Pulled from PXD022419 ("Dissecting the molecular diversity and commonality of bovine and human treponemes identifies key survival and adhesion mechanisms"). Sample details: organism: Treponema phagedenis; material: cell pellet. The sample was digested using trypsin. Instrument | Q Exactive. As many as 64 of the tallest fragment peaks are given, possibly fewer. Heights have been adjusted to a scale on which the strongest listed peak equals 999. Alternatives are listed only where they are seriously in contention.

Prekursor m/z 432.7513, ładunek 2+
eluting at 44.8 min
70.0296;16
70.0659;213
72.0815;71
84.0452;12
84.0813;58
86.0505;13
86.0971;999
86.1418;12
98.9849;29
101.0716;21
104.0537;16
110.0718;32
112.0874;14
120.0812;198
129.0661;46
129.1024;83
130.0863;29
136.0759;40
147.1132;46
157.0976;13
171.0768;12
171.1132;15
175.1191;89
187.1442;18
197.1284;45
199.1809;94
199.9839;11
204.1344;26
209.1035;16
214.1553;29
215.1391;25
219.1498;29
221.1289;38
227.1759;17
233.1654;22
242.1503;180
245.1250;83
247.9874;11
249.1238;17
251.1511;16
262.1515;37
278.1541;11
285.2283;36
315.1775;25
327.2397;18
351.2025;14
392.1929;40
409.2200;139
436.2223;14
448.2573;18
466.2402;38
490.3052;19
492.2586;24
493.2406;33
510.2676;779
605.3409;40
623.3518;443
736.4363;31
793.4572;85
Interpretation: AGLITFSR
Reliability: firm, 99%
PTMs: none
Chemical formula: C39H65N11O11
Monoisotopic mass: 863.4865 Da
Mass error: +1.8 ppm
Cleavages seen: 7 of 7
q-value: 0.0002
Protein: FAD synthase (FUT82_02985, A0A0B7GWF4)
Residues: 53-60
Precursor neutral mass: 863.488 Da
Residues whose order the peaks leave open: none
Fragment ions:
175.1191 → y1
262.1515 → y2
409.2200 → y3
510.2676 → y4
623.3518 → y5
736.4363 → y6
793.4572 → y7
129.0661 → b2
242.1503 → b3
245.1250 → y2-17
392.1929 → y3-17
492.2586 → y4-18
493.2406 → y4-17
605.3409 → y5-18
101.0716 → a2
214.1553 → a3
171.1132 → int. GL
187.1442 → int. IT-28
197.1284 → int. IT-18
199.1809 → int. LI-28
215.1391 → int. IT
221.1289 → int. TF-28
227.1759 → int. LI
249.1238 → int. TF
86.0971 → imm L/I
112.0874 → imm R-17
120.0812 → imm F